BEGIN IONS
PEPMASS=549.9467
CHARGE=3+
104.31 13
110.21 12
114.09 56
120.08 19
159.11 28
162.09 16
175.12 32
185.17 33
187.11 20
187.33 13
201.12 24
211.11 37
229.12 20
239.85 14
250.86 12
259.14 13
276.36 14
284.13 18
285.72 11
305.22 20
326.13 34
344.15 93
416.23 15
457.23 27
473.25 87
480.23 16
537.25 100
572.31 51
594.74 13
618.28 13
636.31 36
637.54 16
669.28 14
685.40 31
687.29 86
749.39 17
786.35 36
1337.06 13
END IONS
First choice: (+42.01)-VSDIDDVILVGGM(+15.99)TR (confidence 90%)
Modified residues: acetylation on the N-terminus and oxidation on M13
Elemental formula: C69H118N18O26S
Error: -0.2 ppm
Matched intensity: 73%
Bonds covered: 10 of 14
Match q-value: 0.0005
From protein: Chaperone protein DnaK (dnaK, Q0K757)
Position in protein: 332-346
Organism: Cupriavidus necator
Precursor neutral mass: 1646.818 Da
Order not shown by the fragments: V1-S2, G12-T14
Ions assigned:
ion	m/z
y1+	175.12
y4+	480.23
y5+	537.25
y6+	636.31
y7+	749.39
b2+	229.12
b3+	344.15
b4+	457.23
b6+	687.29
b7+	786.35
y2-NH3+	259.14
y4-CH4SO+	416.23
y5-CH4SO+	473.25
y6-CH4SO+	572.31
y7-CH4SO+	685.40
b2-H2O+	211.11
b3-H2O+	326.13
b6-H2O+	669.28
a1+	114.09
a2+	201.12

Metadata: The sample derives from Cupriavidus necator H16. Sample conditions: strain: Re2058/pCB113 (derived from H16); material: promoter pull-down eluate from crude protein extract; medium: mineral salts medium with canola oil and urea; treatment: promoter DNA pull-down. The protease used was trypsin. Instrument for these spectra: Q Exactive HF. Note that fragments of known charge are reported as if singly charged.